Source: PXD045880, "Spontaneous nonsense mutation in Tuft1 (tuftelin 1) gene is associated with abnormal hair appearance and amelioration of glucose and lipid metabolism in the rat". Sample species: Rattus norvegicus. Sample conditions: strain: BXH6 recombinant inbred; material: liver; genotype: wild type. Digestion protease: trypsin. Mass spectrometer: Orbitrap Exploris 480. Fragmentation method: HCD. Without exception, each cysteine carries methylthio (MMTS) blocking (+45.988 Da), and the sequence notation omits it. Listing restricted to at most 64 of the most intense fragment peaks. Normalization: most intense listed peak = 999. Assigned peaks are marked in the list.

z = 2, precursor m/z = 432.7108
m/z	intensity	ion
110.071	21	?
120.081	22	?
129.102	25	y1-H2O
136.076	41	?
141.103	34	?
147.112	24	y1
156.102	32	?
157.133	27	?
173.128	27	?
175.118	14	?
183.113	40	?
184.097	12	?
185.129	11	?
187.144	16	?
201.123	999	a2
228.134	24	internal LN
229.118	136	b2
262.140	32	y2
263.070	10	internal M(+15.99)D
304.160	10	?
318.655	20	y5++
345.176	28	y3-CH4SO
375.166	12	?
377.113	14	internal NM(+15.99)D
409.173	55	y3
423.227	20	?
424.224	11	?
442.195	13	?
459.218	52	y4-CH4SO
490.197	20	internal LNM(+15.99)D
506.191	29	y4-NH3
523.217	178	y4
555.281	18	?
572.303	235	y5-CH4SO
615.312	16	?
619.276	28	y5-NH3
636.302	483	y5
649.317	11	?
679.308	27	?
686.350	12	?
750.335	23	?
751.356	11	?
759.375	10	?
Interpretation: DILNM(+15.99)DK (confident)
PTMs: oxidation on M5
Theoretical neutral mass: 863.4059 Da
Mass error: +1.4 ppm
Bond coverage: 5 of 6
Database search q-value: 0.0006
Protein's organism: Rattus norvegicus
Neutral mass: 863.407 Da
Stretches of unproven order: D1-I2